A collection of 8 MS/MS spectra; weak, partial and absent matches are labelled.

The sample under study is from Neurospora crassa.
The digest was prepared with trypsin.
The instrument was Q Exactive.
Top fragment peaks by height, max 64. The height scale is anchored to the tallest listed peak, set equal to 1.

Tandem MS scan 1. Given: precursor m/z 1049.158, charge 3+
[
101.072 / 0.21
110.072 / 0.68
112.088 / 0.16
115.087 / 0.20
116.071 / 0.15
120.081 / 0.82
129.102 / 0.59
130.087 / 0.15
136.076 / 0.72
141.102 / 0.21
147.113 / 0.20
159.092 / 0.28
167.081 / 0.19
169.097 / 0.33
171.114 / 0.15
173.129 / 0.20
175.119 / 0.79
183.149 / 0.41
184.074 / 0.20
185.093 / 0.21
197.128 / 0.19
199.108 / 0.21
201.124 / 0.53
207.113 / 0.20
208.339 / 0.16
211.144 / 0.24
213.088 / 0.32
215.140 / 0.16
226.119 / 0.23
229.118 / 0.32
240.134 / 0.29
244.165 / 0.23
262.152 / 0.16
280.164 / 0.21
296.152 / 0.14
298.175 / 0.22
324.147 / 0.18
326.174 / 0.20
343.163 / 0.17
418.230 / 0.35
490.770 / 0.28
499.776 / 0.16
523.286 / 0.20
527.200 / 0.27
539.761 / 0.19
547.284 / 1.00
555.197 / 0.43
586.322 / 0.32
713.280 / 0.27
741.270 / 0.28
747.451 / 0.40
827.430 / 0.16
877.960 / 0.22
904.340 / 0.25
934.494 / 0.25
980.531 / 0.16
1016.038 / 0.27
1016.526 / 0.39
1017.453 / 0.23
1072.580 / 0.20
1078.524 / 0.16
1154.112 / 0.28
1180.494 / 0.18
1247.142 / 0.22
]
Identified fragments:
175.119 y1 +R
262.152 y2 +S
547.284 y5 +PTS
1078.524 y9
539.761 y9++
555.197 b5
741.270 b6 +W
904.340 b7 +Y
1180.494 b9 +LY
980.531 y9-H3PO4
490.770 y9-H3PO4++
827.430 y16-H3PO4++
877.960 y17-H3PO4++
934.494 y18-H3PO4++
1016.038 y19-H3PO4++
1072.580 y20-H3PO4++
1154.112 y21-H3PO4++
1247.142 y22-H3PO4++
527.200 a5
713.280 a6
110.072 immonium H
112.088 immonium R-NH3
136.076 immonium Y
159.092 immonium W
Sequence: MNGDHWYLYITSPTSSLTPPRT(ph)PTSSR
Confidence: 75%
Alternative assignments: none found

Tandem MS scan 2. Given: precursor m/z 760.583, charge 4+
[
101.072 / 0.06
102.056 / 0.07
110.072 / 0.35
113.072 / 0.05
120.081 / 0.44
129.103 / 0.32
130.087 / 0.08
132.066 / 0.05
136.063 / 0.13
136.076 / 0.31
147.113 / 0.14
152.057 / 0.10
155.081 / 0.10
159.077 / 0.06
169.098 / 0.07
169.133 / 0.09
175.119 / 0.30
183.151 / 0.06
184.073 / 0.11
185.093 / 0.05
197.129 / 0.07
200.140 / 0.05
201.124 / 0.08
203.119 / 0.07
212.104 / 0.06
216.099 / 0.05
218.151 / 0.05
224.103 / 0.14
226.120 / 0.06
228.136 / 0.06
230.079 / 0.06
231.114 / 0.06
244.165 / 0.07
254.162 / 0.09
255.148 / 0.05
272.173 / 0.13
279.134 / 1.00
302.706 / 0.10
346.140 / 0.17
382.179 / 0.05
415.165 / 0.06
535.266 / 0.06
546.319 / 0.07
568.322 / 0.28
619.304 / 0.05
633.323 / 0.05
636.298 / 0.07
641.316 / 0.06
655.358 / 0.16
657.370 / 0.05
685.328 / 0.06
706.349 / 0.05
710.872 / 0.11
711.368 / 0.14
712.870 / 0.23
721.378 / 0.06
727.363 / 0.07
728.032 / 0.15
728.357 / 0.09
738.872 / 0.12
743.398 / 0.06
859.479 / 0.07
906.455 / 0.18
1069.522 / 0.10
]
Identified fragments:
175.119 y1 +R
272.173 y2 +P
568.322 y6
655.358 y7 +S
906.455 y10 +GGH
1069.522 y11 +Y
535.266 y11++
633.323 y13++ +PV
738.872 y16++ +PGG
619.304 y20+++
159.077 b2 +AS
254.162 y2-H2O
255.148 y2-NH3
212.104 int(PGG)
226.120 int(APG)
101.072 immonium Q
110.072 immonium H
120.081 immonium F
136.076 immonium Y
Sequence: ASTFDY(ph)YGAQHGNAPGGPVYGGHSPGAAPR
Confidence: 30%
Alternative assignments: AST(ph)FDYYGAQHGNAPGGPVYGGHSPGAAPR (30%); ASTFDYY(ph)GAQHGNAPGGPVYGGHSPGAAPR (25%); AS(ph)TFDYYGAQHGNAPGGPVYGGHSPGAAPR (5%)

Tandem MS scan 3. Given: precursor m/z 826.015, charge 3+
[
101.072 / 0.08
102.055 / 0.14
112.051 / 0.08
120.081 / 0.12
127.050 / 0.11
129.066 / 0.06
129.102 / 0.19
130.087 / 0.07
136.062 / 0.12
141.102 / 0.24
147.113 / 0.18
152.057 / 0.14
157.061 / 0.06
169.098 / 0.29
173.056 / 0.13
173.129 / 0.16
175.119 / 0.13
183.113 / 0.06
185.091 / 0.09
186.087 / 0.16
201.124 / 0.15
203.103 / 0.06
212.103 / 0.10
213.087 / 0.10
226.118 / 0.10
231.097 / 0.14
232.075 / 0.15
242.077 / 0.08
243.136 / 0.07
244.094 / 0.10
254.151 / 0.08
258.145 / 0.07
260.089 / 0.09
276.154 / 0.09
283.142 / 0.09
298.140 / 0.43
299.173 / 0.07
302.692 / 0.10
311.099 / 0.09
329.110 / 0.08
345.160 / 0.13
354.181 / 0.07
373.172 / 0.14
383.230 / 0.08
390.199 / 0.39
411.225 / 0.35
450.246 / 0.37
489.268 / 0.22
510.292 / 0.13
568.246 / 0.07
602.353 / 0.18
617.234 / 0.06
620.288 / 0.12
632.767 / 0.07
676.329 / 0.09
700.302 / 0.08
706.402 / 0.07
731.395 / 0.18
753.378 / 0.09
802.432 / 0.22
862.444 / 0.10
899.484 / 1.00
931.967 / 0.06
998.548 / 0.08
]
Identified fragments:
147.113 y1 +K
276.154 y2 +E
390.199 y3 +N
489.268 y4 +V
602.353 y5 +L
731.395 y6 +E
802.432 y7 +A
899.484 y8 +P
450.246 y8++
998.548 y9 +V
173.056 b2 +GD
260.089 b3 +S
129.102 y1-H2O
130.087 y1-NH3
258.145 y2-H2O
373.172 y3-NH3
242.077 b3-H2O
329.110 b4-H2O
700.302 b8-H3PO4
298.140 int(PAE)
411.225 int(PAEL)
510.292 int(PAELV)
102.055 immonium E
Sequence: GDSSAGS(ph)RPDS(ph)ATEVPAELVNEK
Confidence: 30%
Alternative assignments: GDSS(ph)AGSRPDS(ph)ATEVPAELVNEK (20%); GDSSAGS(ph)RPDSAT(ph)EVPAELVNEK (15%); GDSSAGSRPDS(ph)AT(ph)EVPAELVNEK (10%)

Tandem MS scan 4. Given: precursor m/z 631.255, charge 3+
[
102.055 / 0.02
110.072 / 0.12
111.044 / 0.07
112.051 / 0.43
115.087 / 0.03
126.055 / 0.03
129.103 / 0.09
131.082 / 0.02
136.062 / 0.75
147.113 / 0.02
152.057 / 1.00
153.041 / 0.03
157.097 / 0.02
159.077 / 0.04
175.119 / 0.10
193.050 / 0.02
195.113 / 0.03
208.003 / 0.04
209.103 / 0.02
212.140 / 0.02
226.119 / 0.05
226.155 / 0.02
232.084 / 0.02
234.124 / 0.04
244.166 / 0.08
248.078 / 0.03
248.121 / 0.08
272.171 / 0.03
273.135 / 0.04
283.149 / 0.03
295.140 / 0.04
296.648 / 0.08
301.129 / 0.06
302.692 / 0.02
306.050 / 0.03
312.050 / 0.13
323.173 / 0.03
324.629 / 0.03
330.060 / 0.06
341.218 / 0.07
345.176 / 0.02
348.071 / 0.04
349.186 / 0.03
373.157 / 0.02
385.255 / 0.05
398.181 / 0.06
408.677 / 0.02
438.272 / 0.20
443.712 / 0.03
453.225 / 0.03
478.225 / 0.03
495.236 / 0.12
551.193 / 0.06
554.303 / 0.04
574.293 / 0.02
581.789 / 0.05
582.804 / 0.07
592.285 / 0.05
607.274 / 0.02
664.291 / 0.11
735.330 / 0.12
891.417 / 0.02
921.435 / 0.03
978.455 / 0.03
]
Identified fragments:
175.119 y1 +R
349.186 y3 +SS
478.225 y4 +E
607.274 y5 +E
664.291 y6 +G
735.330 y7 +A
891.417 y9 +GV
978.455 y10 +S
551.193 b5-H3PO4
324.629 b6-H3PO4++
373.157 b7-H3PO4++
408.677 b8-H3PO4++
102.055 immonium E
Sequence: S(ph)RSAS(ph)PPASGVAGEESSR
Confidence: 55%
Alternative assignments: SRS(ph)AS(ph)PPASGVAGEESSR (25%); S(ph)RS(ph)ASPPASGVAGEESSR (5%)

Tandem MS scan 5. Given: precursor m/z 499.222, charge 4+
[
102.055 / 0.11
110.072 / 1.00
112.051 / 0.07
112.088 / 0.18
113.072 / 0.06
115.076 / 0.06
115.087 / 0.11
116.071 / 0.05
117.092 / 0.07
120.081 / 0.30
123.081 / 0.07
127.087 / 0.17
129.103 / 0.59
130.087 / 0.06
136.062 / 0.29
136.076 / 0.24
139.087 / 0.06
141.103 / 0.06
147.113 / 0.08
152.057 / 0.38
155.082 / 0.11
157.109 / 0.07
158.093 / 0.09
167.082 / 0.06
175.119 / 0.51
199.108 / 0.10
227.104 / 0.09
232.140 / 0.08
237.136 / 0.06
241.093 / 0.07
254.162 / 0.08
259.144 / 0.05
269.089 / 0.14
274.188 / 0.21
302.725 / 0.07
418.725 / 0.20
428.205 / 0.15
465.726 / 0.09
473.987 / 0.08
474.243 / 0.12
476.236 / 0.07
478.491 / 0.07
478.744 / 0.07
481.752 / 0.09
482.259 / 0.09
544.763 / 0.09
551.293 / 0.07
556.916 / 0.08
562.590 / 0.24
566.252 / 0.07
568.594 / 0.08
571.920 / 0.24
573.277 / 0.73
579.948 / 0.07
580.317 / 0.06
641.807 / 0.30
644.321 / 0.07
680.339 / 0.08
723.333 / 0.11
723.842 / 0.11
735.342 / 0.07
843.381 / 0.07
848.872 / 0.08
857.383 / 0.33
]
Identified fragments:
175.119 y1 +R
551.293 y4 +QFT
680.339 y5 +E
418.725 y6++ +R
476.236 y7++ +D
544.763 y8++ +H
573.277 y9++ +G
641.807 y10++ +H
428.205 y10+++
723.333 y11++ +Y
157.109 y1-H2O
158.093 y1-NH3
259.144 y2-NH3
843.381 y14-H3PO4++
102.055 immonium E
110.072 immonium H
112.088 immonium R-NH3
120.081 immonium F
136.076 immonium Y
Sequence: LPS(ph)GNYHGHDREQFTR
Confidence: 98%
Alternative assignments: none found
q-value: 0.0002 | Stretches of unproven order: L1-N5, Q13-T15

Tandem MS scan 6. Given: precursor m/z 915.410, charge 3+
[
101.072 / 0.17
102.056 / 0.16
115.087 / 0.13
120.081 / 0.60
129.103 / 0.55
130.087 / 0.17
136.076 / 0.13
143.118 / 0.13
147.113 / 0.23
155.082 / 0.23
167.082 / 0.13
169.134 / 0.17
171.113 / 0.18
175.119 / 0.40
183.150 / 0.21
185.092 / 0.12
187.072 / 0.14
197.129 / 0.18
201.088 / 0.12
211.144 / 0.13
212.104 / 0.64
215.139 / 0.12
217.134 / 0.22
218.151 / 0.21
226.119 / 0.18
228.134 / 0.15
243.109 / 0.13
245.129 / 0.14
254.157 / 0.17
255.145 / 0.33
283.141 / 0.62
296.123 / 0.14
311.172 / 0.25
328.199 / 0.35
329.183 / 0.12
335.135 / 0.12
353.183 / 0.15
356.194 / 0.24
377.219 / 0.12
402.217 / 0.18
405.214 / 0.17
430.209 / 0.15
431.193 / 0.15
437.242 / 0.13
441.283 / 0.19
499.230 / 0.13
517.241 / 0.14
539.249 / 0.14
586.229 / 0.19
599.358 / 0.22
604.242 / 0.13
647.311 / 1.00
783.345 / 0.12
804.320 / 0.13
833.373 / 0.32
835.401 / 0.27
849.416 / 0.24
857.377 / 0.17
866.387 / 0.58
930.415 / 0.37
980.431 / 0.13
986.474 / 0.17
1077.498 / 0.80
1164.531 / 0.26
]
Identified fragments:
175.119 y1 +R
647.311 y7
833.373 y9 +GE
980.431 y10 +F
1077.498 y11 +P
539.249 y11++
1164.531 y12 +S
226.119 b2 +QP
604.242 b5-NH3
804.320 b7-NH3
101.072 a1
212.104 int(PGG)
283.141 int(APGG)
430.209 int(PGGAF)
431.193 int(PFGE)
517.241 int(PGGAFS)
102.056 immonium E
120.081 immonium F
Sequence: QPT(ph)ITAESTAAPGGAFSPFGEPSGSGSR
Confidence: 60%
Alternative assignments: QPTIT(ph)AESTAAPGGAFSPFGEPSGSGSR (30%)

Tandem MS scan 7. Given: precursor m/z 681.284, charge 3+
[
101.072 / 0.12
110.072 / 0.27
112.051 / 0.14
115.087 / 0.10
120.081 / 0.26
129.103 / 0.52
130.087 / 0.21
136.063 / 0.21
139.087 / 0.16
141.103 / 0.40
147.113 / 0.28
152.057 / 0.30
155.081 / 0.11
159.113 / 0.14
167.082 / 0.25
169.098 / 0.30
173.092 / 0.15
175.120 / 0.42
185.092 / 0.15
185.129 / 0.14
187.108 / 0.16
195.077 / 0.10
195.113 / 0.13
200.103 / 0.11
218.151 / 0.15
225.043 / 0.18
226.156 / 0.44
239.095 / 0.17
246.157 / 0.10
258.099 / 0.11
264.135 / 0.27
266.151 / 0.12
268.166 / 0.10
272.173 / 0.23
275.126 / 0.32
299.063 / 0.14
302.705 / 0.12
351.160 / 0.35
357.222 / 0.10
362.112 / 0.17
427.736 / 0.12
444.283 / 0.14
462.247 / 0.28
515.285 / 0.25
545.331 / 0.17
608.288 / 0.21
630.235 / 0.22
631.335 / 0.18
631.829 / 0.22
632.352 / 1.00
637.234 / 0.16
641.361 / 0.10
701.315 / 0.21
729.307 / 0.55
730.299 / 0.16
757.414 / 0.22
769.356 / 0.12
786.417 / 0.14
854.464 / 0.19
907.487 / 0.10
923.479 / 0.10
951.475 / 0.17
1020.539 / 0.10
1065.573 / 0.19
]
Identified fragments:
147.113 y1 +K
444.283 y4 +PSL
545.331 y5 +T
757.414 y7 +PD
854.464 y8 +P
427.736 y8++
608.288 y11++ +PPS(ph)
275.126 b2 +HH
129.103 y1-H2O
130.087 y1-NH3
923.479 y9-H3PO4
462.247 y9-H3PO4++
1020.539 y10-H3PO4
630.235 b6-H3PO4
729.307 b7-H3PO4
362.112 int(PPS(ph))
110.072 immonium H
Sequence: HHNDGS(ph)VPPS(ph)PPDTPSLK
Confidence: 99%
Alternative assignments: none found
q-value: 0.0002 | Stretches of unproven order: N3-V7, P8-S10, P12-D13, P15-L17

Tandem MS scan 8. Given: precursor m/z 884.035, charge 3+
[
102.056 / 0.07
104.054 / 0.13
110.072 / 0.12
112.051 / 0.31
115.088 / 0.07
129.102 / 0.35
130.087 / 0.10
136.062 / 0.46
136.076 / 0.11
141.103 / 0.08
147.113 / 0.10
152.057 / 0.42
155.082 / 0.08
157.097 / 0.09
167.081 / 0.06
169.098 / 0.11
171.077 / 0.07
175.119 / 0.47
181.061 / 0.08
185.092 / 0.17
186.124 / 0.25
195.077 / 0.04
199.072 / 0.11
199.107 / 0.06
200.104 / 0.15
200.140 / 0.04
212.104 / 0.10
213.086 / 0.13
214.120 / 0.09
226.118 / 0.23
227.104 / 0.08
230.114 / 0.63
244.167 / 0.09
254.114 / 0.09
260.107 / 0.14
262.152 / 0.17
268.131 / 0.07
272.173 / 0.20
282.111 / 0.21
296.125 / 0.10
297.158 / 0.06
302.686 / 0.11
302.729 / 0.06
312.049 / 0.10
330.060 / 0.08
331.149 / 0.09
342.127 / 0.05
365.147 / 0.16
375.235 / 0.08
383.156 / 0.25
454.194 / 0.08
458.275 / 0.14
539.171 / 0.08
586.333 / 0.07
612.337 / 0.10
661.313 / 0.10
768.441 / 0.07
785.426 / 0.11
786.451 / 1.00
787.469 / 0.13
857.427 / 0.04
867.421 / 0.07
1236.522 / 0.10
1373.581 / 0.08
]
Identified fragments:
175.119 y1 +R
661.313 y5
1236.522 y10
1373.581 y11 +H
199.072 b2-H3PO4
102.056 immonium E
104.054 immonium M
110.072 immonium H
Sequence: (ac)-S(ph)STTATTTTTTTHNNMTDEELDR
Confidence: 15%
Alternative assignments: (ac)-SS(ph)TTATTTTTTTHNNMTDEELDR (5%); (ac)-SSTT(ph)ATTTTTTTHNNMTDEELDR (5%)